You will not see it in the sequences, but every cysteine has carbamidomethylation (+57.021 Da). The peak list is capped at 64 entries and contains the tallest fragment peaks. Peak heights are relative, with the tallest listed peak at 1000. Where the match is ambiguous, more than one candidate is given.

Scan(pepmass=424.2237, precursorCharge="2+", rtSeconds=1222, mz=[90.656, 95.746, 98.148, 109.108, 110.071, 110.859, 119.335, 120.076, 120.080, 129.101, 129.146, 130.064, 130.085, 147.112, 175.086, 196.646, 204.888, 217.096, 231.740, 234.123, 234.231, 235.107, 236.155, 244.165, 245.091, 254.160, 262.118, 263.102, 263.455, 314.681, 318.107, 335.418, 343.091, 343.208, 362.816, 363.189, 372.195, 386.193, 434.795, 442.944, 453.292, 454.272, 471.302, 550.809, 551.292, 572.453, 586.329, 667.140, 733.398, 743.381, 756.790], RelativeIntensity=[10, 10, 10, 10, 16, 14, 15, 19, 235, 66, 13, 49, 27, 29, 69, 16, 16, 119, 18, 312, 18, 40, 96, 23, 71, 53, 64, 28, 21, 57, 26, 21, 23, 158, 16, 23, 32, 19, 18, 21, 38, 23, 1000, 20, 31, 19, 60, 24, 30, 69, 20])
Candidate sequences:
  NFDPRAK (confidence 95%)
Mods: none | Calculated mass: 846.4348 Da | Explained intensity: 67% | Bonds covered: 4 of 6 | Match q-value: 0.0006 | Source protein: Citrate synthase (Fjoh_0367, A5FN11) | Species: Flavobacterium johnsoniae
Peak assignments:
120.08: Imm-F
129.10: y1-H2O
130.09: y1-NH3
147.11: y1
234.12: a2
235.11: FD-CO internal
236.16: y4++
245.09: b2-NH3
254.16: PR internal
262.12: b2
263.10: FD internal
453.29: y4-H2O
454.27: y4-NH3
471.30: y4
586.33: y5
733.40: y6

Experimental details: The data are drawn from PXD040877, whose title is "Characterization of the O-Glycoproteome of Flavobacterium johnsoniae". Biological source: Flavobacterium johnsoniae UW101. Sample conditions: strain: UW101; extract: SDS-PAGE gel bands, trypsin digest. Enzymatic digestion was performed using trypsin. Run on Orbitrap Fusion Lumos.